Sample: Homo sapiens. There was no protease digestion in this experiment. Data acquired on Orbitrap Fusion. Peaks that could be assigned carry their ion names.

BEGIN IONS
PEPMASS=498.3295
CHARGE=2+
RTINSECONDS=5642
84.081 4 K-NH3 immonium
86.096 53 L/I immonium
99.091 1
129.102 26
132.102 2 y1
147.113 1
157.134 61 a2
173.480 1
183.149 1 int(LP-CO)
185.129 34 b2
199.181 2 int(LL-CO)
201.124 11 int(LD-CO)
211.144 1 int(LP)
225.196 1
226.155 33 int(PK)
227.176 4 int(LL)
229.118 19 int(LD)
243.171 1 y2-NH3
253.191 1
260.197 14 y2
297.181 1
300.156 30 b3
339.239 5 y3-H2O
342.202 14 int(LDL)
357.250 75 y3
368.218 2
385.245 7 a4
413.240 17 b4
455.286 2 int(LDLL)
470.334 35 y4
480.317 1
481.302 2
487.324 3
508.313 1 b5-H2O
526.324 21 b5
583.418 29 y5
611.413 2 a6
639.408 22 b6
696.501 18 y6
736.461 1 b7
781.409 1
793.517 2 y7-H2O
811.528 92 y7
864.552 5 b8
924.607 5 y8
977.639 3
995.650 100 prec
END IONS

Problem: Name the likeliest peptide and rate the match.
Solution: ALDLLLPKL
P(correct): 99%
Alternative assignments: none found

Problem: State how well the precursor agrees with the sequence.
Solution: The calculated m/z comes out at 498.3286, for an error of +1.8 ppm.

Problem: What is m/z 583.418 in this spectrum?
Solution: The signal at m/z 583.418 corresponds to y5, namely the last 5 residues (LLPKL), charge 1+.